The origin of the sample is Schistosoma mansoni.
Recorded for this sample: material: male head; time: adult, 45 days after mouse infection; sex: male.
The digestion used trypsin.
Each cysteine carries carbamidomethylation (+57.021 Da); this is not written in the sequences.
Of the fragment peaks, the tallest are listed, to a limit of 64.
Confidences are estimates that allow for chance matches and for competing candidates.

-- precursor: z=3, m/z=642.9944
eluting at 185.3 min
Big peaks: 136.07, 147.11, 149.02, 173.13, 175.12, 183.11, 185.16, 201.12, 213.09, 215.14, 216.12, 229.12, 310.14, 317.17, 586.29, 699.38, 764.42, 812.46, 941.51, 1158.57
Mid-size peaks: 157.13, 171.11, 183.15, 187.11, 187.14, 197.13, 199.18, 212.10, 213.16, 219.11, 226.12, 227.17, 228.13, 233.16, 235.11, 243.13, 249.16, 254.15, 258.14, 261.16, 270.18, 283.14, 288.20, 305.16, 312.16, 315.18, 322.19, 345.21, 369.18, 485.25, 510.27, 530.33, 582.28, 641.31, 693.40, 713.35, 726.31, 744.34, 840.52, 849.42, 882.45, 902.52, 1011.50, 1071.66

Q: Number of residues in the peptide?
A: Number of residues: 15.

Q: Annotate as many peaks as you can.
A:
y1: 175.12
y2: 322.19
y3: 485.25
y3++: 243.13
y4: 586.29
y5: 699.38
y6: 812.46
y7: 941.51
y2-NH3: 305.16
b12-NH3++: 713.35
internal-PPD: 310.14
internal-PPDWTE: 726.31

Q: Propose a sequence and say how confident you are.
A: FKNPPDWTEILTYFR [very high, 99%]

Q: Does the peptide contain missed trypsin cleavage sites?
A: 1 missed, following K2.

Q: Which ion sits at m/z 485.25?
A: The peak at m/z 485.25 is the ion y3, which here means the last 3 residues (YFR), charge 1+.

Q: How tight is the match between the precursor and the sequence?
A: The mass error is -3.2 ppm, as the calculated m/z is 642.9965.